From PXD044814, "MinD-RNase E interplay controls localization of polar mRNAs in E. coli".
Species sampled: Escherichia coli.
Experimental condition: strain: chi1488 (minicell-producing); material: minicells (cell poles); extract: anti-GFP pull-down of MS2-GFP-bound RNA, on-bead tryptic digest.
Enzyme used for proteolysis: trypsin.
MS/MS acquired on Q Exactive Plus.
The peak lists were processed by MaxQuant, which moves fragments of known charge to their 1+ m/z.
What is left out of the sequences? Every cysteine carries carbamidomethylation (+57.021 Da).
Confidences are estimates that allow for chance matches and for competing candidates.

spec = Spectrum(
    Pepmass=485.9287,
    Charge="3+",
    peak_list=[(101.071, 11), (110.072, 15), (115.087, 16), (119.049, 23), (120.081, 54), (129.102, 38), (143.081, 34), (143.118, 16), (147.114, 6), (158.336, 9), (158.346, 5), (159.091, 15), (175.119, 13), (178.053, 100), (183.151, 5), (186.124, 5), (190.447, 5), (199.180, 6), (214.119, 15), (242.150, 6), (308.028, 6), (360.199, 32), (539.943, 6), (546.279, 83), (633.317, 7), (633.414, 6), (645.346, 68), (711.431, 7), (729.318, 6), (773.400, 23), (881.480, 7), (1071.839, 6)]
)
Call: AAAVEQLQVWGQR
Est. probability: 99%
Mods: none
Molecular formula: C64H102N20O19
Monoisotopic mass: 1454.7630 Da
Error: +0.9 ppm
Backbone bonds with an ion: 7 of 12
Species: Escherichia coli
Measured neutral mass: 1454.764 Da
Peaks accounted for: 175.119 -> y1 | 360.199 -> y3 | 546.279 -> y4 | 645.346 -> y5 | 773.400 -> y6 | 143.081 -> b2 | 214.119 -> b3 | 115.087 -> a2 | 186.124 -> a3 | 242.150 -> int(QL) | 101.071 -> immonium Q | 159.091 -> immonium W